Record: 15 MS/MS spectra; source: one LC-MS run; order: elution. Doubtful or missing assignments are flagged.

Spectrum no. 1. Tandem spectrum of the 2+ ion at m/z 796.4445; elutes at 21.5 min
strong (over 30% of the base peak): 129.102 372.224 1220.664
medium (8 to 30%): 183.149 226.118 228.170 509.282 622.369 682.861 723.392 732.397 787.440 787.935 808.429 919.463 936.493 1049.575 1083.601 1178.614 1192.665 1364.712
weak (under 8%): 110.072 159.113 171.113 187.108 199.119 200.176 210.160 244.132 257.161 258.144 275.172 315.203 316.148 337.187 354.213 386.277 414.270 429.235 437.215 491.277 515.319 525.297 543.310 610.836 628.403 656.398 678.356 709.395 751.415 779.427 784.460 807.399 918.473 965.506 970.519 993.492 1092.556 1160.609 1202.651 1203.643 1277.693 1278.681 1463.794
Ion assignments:
  275.172 y2 +QK
  372.224 y3 +P
  509.282 y4 +H
  622.369 y5 +L
  751.415 y6 +E
  808.429 y7 +G
  936.493 y8 +Q
  1049.575 y9 +L
  525.297 y9^2
  1178.614 y10 +E
  1277.693 y11 +V
  1364.712 y12 +S
  682.861 y12^2
  1463.794 y13 +V
  732.397 y13^2
  228.170 b2 +KV
  315.203 b3 +S
  414.270 b4 +V
  543.310 b5 +E
  656.398 b6 +L
  784.460 b7 +Q
  970.519 b9 +GE
  1083.601 b10 +L
  1220.664 b11 +H
  610.836 b11^2
  723.392 b13^2 +PQ
  129.102 y1-H2O
  257.161 y2-H2O
  258.144 y2-NH3
  354.213 y3-H2O
  491.277 y4-H2O
  918.473 y8-H2O
  919.463 y8-NH3
  1160.609 y10-H2O
  210.160 b2-H2O
  1202.651 b11-H2O
  1203.643 b11-NH3
  200.176 a2
  386.277 a4
  515.319 a5
  628.403 a6
  1192.665 a11
  787.440 prec-H2O^2
  787.935 prec-NH3^2
  159.113 int(VS-CO)
  187.108 int(VS)
  226.118 int(PQ)
  316.148 int(SVE)
  429.235 int(SVEL)
  437.215 int(GELH)
  110.072 imm H
What it could be:
1. KVSVELQGELHPQK (prob. 99%)
Monoisotopic mass: 1590.8730 Da

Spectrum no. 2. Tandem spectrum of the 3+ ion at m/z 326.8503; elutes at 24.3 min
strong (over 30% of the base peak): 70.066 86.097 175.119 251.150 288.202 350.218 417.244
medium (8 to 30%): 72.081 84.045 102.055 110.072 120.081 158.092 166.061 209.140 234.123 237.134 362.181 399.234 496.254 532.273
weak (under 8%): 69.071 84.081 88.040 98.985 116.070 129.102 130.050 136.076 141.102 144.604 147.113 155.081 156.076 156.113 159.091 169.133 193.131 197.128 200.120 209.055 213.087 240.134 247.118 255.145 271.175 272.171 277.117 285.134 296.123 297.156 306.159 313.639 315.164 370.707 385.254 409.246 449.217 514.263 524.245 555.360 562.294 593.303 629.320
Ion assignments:
  175.119 y1 +R
  288.202 y2 +L
  144.604 y2^2
  417.244 y3 +E
  532.273 y4 +D
  629.320 y5 +P
  315.164 y5^2
  251.150 b2 +IH
  350.218 b3 +V
  562.294 b5 +PD
  158.092 y1-NH3
  271.175 y2-NH3
  399.234 y3-H2O
  200.120 y3-H2O^2
  514.263 y4-H2O
  306.159 y5-H2O^2
  169.133 int(VP-CO)
  197.128 int(VP)
  209.140 int(HV-CO)
  213.087 int(PD)
  237.134 int(HV)
  449.217 int(HVPD)
  70.066 imm P
  72.081 imm V
  84.045 imm E-H2O
  86.097 imm L/I
  88.040 imm D
  102.055 imm E
  110.072 imm H
What it could be:
1. IHVPDELR (prob. 99%)
Monoisotopic mass: 977.5294 Da

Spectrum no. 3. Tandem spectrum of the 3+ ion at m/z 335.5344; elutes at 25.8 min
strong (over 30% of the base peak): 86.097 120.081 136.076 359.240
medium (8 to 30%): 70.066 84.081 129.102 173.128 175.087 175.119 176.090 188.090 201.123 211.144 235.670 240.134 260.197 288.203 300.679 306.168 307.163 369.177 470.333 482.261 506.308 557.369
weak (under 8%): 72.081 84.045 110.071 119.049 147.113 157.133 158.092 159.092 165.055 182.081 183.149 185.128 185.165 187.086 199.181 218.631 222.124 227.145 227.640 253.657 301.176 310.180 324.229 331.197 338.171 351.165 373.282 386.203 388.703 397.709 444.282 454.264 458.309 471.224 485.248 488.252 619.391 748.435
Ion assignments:
  175.119 y1 +R
  288.203 y2 +L
  359.240 y3 +A
  506.308 y4 +F
  253.657 y4^2
  619.391 y5 +L
  748.435 y6 +E
  386.203 b3 +QKE
  158.092 y1-NH3
  240.134 b2-NH3
  120.081 b2-H2O^2
  369.177 b3-NH3
  482.261 b4-NH3
  157.133 int(AL-CO)
  185.128 int(AL)
  84.045 imm E-H2O
  84.081 imm K-NH3
  86.097 imm L/I
What it could be:
1. QKELFALR (prob. 99%)
Monoisotopic mass: 1003.5815 Da

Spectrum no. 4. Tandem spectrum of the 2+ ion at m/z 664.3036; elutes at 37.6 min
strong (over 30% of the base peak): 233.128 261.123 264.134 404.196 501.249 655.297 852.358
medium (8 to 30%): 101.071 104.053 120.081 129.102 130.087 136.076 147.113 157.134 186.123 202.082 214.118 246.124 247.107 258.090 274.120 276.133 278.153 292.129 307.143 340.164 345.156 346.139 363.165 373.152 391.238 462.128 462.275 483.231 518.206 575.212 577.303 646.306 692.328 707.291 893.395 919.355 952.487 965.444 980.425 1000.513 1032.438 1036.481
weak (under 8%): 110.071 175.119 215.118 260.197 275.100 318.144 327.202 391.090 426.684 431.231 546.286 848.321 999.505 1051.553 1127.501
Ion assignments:
  147.113 y1 +K
  278.153 y2 +M
  391.238 y3 +L
  462.275 y4 +A
  577.303 y5 +D
  692.328 y6 +D
  852.358 y7 +C[Carbamidomethyl]
  426.684 y7^2
  965.444 y8 +I
  1036.481 y9 +A
  292.129 b2 +QY
  363.165 b3 +A
  129.102 y1-H2O
  130.087 y1-NH3
  261.123 y2-NH3
  274.120 b2-H2O
  275.100 b2-NH3
  345.156 b3-H2O
  346.139 b3-NH3
  848.321 b7-H2O
  919.355 b8-H2O
  1032.438 b9-H2O
  101.071 a1
  264.134 a2
  655.297 prec-H2O^2
  391.090 int(C[Carbamidomethyl]DD)
  462.128 int(C[Carbamidomethyl]DDA)
  104.053 imm M
  136.076 imm Y
What it could be:
1. QYAIC[Carbamidomethyl]DDALMK (prob. 99%)
Monoisotopic mass: 1326.5948 Da

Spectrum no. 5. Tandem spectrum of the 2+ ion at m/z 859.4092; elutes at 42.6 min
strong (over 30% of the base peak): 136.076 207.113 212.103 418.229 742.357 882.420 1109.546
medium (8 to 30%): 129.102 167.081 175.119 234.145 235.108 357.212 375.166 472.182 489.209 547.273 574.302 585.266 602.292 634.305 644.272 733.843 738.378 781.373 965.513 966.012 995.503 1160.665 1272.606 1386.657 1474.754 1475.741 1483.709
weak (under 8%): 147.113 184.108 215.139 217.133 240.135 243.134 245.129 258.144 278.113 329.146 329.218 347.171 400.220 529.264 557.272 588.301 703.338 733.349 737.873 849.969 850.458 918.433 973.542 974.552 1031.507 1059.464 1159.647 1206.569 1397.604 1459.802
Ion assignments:
  147.113 y1 +K
  234.145 y2 +S
  418.229 y4 +PS
  547.273 y5 +E
  634.305 y6 +S
  781.373 y7 +F
  882.420 y8 +T
  995.503 y9 +I
  1109.546 y10 +N
  1272.606 y11 +Y
  1386.657 y12 +N
  1483.709 y13 +P
  742.357 y13^2
  235.108 b2 +AY
  129.102 y1-H2O
  400.220 y4-H2O
  529.264 y5-H2O
  733.349 y13-H2O^2
  733.843 y13-NH3^2
  207.113 a2
  184.108 int(PN-CO)
  212.103 int(PN)
  215.139 int(IT)
  278.113 int(NY)
  375.166 int(YPN)
  489.209 int(PNYN)
  602.292 int(PNYNI)
  703.338 int(PNYNIT)
  136.076 imm Y
What it could be:
1. AYPNYNITFSEPSSK (prob. 99%)
Monoisotopic mass: 1716.7995 Da

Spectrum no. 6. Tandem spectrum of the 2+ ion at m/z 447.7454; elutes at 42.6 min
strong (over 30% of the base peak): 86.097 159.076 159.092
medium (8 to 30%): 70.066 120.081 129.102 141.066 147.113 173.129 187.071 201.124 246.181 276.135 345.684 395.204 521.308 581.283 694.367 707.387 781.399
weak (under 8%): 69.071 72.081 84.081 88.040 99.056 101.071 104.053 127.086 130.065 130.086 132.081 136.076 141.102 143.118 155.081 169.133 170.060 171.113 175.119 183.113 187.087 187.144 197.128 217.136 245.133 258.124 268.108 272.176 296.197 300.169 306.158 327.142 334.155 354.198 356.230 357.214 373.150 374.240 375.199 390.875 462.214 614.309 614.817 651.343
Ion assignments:
  175.119 y1 +R
  395.204 y3 +GY
  581.283 y4 +W
  694.367 y5 +L
  781.399 y6 +S
  201.124 b2 +IS
  183.113 b2-H2O
  296.197 b3-H2O
  173.129 a2
  272.176 int(LW-CO)
  300.169 int(LW)
  86.097 imm L/I
  136.076 imm Y
  159.092 imm W
What it could be:
1. ISLWGYR (prob. 95%)
Monoisotopic mass: 893.4759 Da
Looks chimeric with: DAWFQVK (2+, m/z 447.23): y1 147.113, b2 187.071, y2 246.181, b3 373.150, y3 374.240, y4 521.308, y5 707.387

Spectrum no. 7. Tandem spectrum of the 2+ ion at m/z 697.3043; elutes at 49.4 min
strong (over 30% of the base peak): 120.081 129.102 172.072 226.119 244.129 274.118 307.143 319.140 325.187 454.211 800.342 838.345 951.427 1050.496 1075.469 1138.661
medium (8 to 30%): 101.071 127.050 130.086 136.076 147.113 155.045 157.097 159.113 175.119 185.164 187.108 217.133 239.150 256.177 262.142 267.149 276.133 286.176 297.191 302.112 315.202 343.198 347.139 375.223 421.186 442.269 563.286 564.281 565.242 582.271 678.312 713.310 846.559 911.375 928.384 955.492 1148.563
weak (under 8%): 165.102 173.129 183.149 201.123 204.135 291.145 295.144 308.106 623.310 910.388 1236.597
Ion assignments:
  147.113 y1 +K
  307.143 y2 +C[Carbamidomethyl]
  454.211 y3 +F
  582.271 y4 +Q
  713.310 y5 +M
  800.342 y6 +S
  1075.469 y8 +FQ
  172.072 b2 +GN
  319.140 b3 +F
  129.102 y1-H2O
  130.086 y1-NH3
  565.242 y4-NH3
  910.388 y7-H2O
  911.375 y7-NH3
  155.045 b2-NH3
  302.112 b3-NH3
  291.145 a3
  267.149 int(FF-CO)
  276.133 int(FQ)
  295.144 int(FF)
  308.106 int(FC[Carbamidomethyl])
  347.139 int(QSM)
  101.071 imm Q
  120.081 imm F
What it could be:
1. GNFFQSMQFC[Carbamidomethyl]K (prob. 99%)
Monoisotopic mass: 1392.5955 Da

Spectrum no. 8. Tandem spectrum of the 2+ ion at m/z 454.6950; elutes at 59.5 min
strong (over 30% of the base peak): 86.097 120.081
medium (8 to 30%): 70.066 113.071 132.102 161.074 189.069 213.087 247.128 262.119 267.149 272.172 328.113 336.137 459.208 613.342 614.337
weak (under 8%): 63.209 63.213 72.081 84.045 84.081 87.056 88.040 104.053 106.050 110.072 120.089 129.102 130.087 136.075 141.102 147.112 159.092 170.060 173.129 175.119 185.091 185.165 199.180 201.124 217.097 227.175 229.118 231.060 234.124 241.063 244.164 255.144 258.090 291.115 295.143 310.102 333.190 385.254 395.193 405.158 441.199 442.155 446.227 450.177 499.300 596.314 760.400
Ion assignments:
  132.102 y1 +L
  247.128 y2 +D
  459.208 y4 +PD
  189.069 b2 +GM
  336.137 b3 +F
  450.177 b4 +N
  229.118 y2-H2O
  441.199 y4-H2O
  161.074 a2
  185.091 int(PD-CO)
  213.087 int(PD)
  231.060 int(DD)
  234.124 int(FN-CO)
  262.119 int(FN)
  328.113 int(PDD)
  442.155 int(NPDD)
  70.066 imm P
  86.097 imm L/I
  87.056 imm N
  88.040 imm D
  104.053 imm M
  120.081 imm F
What it could be:
1. GMFNPDDL (prob. 95%)
Monoisotopic mass: 907.3746 Da

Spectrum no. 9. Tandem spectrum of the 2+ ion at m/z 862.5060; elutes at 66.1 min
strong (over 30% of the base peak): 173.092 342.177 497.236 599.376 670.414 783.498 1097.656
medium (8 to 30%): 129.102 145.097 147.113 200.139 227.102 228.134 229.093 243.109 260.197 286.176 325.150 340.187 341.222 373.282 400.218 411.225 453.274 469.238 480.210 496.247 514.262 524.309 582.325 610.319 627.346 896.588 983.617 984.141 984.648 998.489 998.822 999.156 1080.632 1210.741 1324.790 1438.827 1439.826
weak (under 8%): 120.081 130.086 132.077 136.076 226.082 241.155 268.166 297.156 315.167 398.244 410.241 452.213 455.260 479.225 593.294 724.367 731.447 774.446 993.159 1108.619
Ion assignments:
  147.113 y1 +K
  260.197 y2 +I
  373.282 y3 +L
  599.376 y5 +PE
  670.414 y6 +A
  783.498 y7 +I
  896.588 y8 +I
  983.617 y9 +S
  1097.656 y10 +N
  1210.741 y11 +I
  1324.790 y12 +N
  1438.827 y13 +N
  173.092 b2 +TA
  286.176 b3 +I
  400.218 b4 +N
  514.262 b5 +N
  627.346 b6 +I
  129.102 y1-H2O
  130.086 y1-NH3
  1080.632 y10-NH3
  268.166 b3-H2O
  496.247 b5-H2O
  497.236 b5-NH3
  610.319 b6-NH3
  724.367 b7-NH3
  145.097 a2
  200.139 int(IN-CO)
  227.102 int(PE)
  228.134 int(IN)
  229.093 int(NN)
  297.156 int(INS-H2O)
  315.167 int(INS)
  340.187 int(PEL)
  342.177 int(INN)
  411.225 int(IAPE)
  453.274 int(PELI)
  455.260 int(INNI)
  1439.826 y13 iso1
What it could be:
1. TAINNINSIIAPELIK (prob. 99%)
Monoisotopic mass: 1722.9880 Da

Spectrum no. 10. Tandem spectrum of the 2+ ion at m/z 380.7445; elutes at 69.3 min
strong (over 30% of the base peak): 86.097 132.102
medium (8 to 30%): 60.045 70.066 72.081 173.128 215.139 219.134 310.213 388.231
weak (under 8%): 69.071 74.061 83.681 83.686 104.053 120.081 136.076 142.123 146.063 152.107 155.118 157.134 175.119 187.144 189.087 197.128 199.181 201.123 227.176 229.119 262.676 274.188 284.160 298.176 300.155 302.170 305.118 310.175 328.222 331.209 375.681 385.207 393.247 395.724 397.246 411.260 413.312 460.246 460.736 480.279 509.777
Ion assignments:
  132.102 y1 +I
  219.134 y2 +S
  215.139 b2 +LT
  328.222 b3 +L
  201.123 y2-H2O
  302.170 y3-H2O
  197.128 b2-H2O
  310.213 b3-H2O
  187.144 a2
  189.087 int(TS)
  199.181 int(LL-CO)
  227.176 int(LL)
  60.045 imm S
  74.061 imm T
  86.097 imm L/I
What it could be:
1. LTLLTSI (prob. 80%)

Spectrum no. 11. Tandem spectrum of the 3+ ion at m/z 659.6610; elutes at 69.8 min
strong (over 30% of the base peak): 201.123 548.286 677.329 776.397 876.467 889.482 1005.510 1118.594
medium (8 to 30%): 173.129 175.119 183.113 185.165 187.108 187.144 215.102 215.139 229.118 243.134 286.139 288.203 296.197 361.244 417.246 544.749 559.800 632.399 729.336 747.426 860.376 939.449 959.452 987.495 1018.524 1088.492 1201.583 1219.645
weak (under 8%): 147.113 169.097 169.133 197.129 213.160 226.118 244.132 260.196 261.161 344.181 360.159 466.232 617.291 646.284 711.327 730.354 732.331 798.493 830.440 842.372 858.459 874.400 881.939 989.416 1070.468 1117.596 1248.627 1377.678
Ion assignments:
  175.119 y1 +R
  288.203 y2 +I
  417.246 y3 +E
  548.286 y4 +M
  677.329 y5 +E
  776.397 y6 +V
  889.482 y7 +L
  1018.524 y8 +E
  1117.596 y9 +V
  1248.627 y10 +M
  1377.678 y11 +E
  881.939 y15^2
  939.449 y16^2 +D
  215.102 b2 +VD
  286.139 b3 +A
  729.336 b7
  860.376 b8 +M
  959.452 b9 +V
  1088.492 b10 +E
  544.749 b10^2
  1201.583 b11 +L
  711.327 b7-H2O
  842.372 b8-H2O
  187.108 a2
  185.165 int(LV-CO)
  213.160 int(LV)
  215.139 int(EL-CO)
  229.118 int(VE)
  243.134 int(EL)
  360.159 int(EMV)
What it could be:
1. VDAADKEMVELVEMEIR (prob. 99%)
Monoisotopic mass: 1975.9595 Da
Looks chimeric with: VTIEEDGTITIK (2+, m/z 659.86): y1 147.113, b2 201.123, y2 260.196, y3 361.244, y6 632.399, y7 747.426, y8 876.467, y9 1005.510, y10 1118.594, y11 1219.645

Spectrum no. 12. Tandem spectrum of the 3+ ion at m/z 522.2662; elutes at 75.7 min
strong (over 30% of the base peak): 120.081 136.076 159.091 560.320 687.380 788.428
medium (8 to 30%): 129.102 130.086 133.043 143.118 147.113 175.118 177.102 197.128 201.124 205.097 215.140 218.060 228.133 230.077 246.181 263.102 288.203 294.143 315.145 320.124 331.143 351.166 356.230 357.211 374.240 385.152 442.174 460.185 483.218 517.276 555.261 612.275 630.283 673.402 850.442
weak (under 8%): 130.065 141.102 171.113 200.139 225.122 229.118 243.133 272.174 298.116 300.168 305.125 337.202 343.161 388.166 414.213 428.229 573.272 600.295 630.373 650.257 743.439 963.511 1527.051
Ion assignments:
  147.113 y1 +K
  246.181 y2 +V
  374.240 y3 +Q
  560.320 y4 +W
  673.402 y5 +L
  337.202 y5^2
  788.428 y6 +D
  243.133 b2 +EI
  460.185 b4 +C[Carbamidomethyl]G
  573.272 b5 +L
  129.102 y1-H2O
  130.086 y1-NH3
  356.230 y3-H2O
  357.211 y3-NH3
  225.122 b2-H2O
  385.152 b3-H2O
  442.174 b4-H2O
  555.261 b5-H2O
  612.275 b6-H2O
  215.140 a2
  143.118 int(GL-CO)
  171.113 int(GL)
  177.102 int(GF-CO)
  200.139 int(QV-CO)
  201.124 int(DL-CO)
  205.097 int(GF)
  218.060 int(C[Carbamidomethyl]G)
  228.133 int(QV)
  229.118 int(DL)
  263.102 int(FD)
  272.174 int(LW-CO)
  300.168 int(LW)
  315.145 int(WQ)
  320.124 int(GFD)
  331.143 int(IC[Carbamidomethyl]G)
  388.166 int(C[Carbamidomethyl]GLG)
  414.213 int(WQV)
  428.229 int(LWQ)
  120.081 imm F
  133.043 imm C(cam)
  159.091 imm W
What it could be:
1. EIC[Carbamidomethyl]GLGFDLWQVK (prob. 99%)
Monoisotopic mass: 1563.7756 Da

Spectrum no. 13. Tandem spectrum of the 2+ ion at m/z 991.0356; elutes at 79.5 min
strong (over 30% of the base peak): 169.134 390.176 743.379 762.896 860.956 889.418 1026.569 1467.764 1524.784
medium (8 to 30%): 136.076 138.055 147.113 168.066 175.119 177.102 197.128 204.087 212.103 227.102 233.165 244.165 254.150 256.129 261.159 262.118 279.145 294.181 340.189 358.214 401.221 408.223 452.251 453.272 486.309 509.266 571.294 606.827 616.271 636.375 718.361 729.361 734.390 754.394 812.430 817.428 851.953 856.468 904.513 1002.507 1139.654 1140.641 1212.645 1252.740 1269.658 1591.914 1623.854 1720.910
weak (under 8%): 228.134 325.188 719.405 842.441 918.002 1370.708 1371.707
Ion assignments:
  147.113 y1 +K
  294.181 y2 +F
  408.223 y3 +N
  571.294 y4 +Y
  718.361 y5 +F
  889.418 y7 +GN
  1002.507 y8 +L
  1212.645 y10 +PL
  606.827 y10^2
  1269.658 y11 +G
  1370.708 y12 +T
  1467.764 y13 +P
  734.390 y13^2
  1524.784 y14 +G
  762.896 y14^2
  1623.854 y15 +V
  812.430 y15^2
  1720.910 y16 +P
  860.956 y16^2
  261.159 b2 +FL
  358.214 b3 +P
  754.394 y14-NH3^2
  851.953 y16-H2O^2
  233.165 a2
  169.134 int(PV-CO)
  197.128 int(PV)
  254.150 int(PVG)
  256.129 int(GPT)
  262.118 int(NF)
  452.251 int(PVGPT)
  136.076 imm Y
  1371.707 y12 iso1
What it could be:
1. FLPVGPTGPLLGNFYNFK (prob. 99%)
Monoisotopic mass: 1980.0509 Da

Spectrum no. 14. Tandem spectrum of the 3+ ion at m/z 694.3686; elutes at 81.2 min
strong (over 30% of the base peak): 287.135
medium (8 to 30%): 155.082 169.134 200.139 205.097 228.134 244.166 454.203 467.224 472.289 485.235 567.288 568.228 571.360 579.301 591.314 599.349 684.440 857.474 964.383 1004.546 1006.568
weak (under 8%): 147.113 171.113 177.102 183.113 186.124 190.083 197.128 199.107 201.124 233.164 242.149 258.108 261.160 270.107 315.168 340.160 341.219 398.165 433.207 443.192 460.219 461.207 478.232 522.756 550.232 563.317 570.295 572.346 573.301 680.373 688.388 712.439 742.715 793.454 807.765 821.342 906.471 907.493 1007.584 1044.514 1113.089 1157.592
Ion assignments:
  190.083 y2 +GN
  287.135 y3 +P
  485.235 y5 +PT
  228.134 b2 +QV
  315.168 b3 +S
  478.232 b4 +Y
  591.314 b5 +L
  1044.514 b10
  1157.592 b11 +L
  270.107 y3-NH3
  467.224 y5-H2O
  907.493 y9-NH3
  460.219 b4-H2O
  461.207 b4-NH3
  573.301 b5-H2O
  200.139 a2
  563.317 a5
  155.082 int(PG)
  169.134 int(VP-CO)
  171.113 int(PT-CO)
  197.128 int(VP)
  199.107 int(PT)
  340.160 int(PGGQ)
  341.219 int(NLL)
  454.203 int(PGGQN)
  567.288 int(PGGQNL)
What it could be:
1. QVSYLPGGQNLLLNVPTPGN (prob. 90%)
Monoisotopic mass: 2080.0953 Da

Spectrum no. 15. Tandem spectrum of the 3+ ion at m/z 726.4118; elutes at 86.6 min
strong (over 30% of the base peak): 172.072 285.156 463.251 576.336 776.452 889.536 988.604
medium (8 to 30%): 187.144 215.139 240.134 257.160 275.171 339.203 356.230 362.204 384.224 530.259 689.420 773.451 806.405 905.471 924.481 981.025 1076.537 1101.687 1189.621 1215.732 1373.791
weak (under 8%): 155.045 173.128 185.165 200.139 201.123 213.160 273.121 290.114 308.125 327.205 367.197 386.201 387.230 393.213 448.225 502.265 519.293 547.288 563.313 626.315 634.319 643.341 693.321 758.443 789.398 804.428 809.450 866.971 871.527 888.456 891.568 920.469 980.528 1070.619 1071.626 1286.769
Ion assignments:
  275.171 y3 +GAK
  362.204 y4 +S
  463.251 y5 +T
  576.336 y6 +L
  689.420 y7 +L
  776.452 y8 +S
  889.536 y9 +L
  988.604 y10 +V
  1101.687 y11 +L
  1215.732 y12 +N
  1286.769 y13 +A
  1373.791 y14 +S
  172.072 b2 +GN
  285.156 b3 +L
  384.224 b4 +V
  547.288 b5 +Y
  634.319 b6 +S
  804.428 b8 +GL
  1076.537 b11 +SAN
  1189.621 b12 +L
  200.139 y2-H2O
  201.123 y2-NH3
  758.443 y8-H2O
  871.527 y9-H2O
  155.045 b2-NH3
  367.197 b4-NH3
  530.259 b5-NH3
  257.160 a3
  356.230 a4
  519.293 a5
  185.165 int(LV-CO)
  187.144 int(LT-CO)
  213.160 int(LV)
  215.139 int(LT)
  273.121 int(SAN)
  290.114 int(YSG-H2O)
  308.125 int(YSG)
  327.205 int(NLV)
  386.201 int(LSAN)
What it could be:
1. GNLVYSGLSANLVLSLLTSGAK (prob. 99%)
Monoisotopic mass: 2176.2103 Da

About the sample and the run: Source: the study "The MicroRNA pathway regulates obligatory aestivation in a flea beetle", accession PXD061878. organism=Psylliodes chrysocephalus. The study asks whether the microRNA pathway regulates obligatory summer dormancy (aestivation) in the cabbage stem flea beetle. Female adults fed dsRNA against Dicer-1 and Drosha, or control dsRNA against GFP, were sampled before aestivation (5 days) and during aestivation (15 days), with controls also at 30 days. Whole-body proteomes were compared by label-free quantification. Recorded for this sample: material: whole body, adult females (pool of 4). Peptides were generated by digestion with trypsin. The instrument in this experiment was Q Exactive; ions were fragmented by HCD.